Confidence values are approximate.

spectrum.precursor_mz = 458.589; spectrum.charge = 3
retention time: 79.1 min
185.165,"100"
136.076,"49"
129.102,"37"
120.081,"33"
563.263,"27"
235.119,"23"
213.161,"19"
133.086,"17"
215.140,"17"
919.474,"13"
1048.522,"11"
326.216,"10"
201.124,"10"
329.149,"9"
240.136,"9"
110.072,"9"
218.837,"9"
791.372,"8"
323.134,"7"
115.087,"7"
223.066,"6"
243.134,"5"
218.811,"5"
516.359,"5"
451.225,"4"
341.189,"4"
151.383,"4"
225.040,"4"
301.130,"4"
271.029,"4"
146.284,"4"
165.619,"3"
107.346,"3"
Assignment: LVIEKDLPHYF - 99%
Bonds covered: 6 of 10
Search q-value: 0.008
Source protein: Phospholipid hydroperoxide glutathione peroxidase GPX4 (GPX4, P36969)
Position in protein: 187-197
Residues the ladder does not order: L1-V2, D6-L7, P8-H9, Y10-F11
Fragment matches: 185.165 = a_2; 136.076 = Y immonium; 120.081 = F immonium; 563.263 = y_4; 235.119 = PH internal; 213.161 = b_2; 215.140 = IE-CO internal; 919.474 = y_7; 1048.522 = y_8; 329.149 = y_2; 110.072 = H immonium; 791.372 = y_6; 243.134 = IE internal; 451.225 = y_7-H2O++; 341.189 = b_6-NH3++; 301.130 = HY internal

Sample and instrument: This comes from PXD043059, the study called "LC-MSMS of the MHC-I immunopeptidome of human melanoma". Organism(s): Homo sapiens. Sample conditions: extract: MHC class I immunoprecipitated peptides. Digestion: none; peptides measured without protease treatment. Tandem mass spectra were obtained on orbitrap.